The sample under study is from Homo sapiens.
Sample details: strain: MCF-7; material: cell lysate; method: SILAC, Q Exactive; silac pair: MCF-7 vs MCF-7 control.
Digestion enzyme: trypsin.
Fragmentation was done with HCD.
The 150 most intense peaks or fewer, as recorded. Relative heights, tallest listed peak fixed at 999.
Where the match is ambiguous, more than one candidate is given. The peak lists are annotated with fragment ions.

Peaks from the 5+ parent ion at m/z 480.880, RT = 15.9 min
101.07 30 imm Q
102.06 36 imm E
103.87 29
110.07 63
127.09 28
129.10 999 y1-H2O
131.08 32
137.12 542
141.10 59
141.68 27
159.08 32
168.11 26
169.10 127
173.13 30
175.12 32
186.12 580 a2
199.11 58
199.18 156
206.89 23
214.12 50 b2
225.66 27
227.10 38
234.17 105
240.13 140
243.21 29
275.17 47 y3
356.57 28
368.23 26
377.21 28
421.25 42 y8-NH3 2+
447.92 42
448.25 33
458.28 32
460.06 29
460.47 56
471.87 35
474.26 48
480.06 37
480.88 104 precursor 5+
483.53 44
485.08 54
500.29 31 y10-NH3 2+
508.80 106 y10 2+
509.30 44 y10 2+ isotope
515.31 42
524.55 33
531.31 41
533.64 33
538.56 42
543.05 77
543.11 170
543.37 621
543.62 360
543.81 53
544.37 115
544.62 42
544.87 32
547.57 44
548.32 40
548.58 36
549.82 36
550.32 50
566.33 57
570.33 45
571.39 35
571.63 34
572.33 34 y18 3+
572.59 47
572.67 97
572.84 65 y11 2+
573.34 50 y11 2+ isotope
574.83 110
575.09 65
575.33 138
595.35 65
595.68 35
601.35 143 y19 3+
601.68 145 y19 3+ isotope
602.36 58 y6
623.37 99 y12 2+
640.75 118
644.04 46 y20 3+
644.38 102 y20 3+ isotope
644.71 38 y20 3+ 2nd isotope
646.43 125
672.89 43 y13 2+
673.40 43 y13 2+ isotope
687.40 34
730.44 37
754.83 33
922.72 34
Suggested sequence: NVEKKSGGAGKVTKSAQKAQKAGK, probability 0.90
Modifications: none
Explained intensity: 37%
Bonds covered: 10 of 23
Source protein: Elongation factor 1-alpha 2 (EEF1A2, Q05639)
Residues whose order the peaks leave open: N1-V2, E3-K4, G7-K11, S15-K18, A19-K21, A22-K24